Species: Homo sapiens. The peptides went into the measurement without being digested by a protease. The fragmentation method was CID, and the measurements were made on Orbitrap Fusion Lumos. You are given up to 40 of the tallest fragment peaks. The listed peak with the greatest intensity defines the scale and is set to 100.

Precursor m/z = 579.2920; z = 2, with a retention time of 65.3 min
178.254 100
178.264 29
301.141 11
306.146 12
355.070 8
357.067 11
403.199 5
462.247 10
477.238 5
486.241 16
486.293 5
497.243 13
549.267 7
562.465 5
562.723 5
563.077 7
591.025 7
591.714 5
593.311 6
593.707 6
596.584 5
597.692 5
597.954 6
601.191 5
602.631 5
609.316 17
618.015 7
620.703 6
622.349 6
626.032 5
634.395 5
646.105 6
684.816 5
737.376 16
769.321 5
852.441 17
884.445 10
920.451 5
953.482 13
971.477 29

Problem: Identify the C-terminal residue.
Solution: Tryptophan, i.e. W.

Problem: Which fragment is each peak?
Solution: 306.146 y2, 462.247 y3, 609.316 y4, 737.376 y5, 884.445 y6, 971.477 y7, 486.241 y7 2+, 549.267 b5, 852.441 b7, 953.482 b8, 403.199 b4-H2O

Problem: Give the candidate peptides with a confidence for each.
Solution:
1. SVSFQFRTW (0.99)

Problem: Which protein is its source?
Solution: Contactin-associated protein-like 5 (CNTNAP5, Q8WYK1), residues 390 to 398 (shared; other genes: 1).

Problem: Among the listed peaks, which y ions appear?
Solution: y2, y3, y4, y5, y6 and y7.

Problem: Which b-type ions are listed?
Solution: b5, b7 and b8.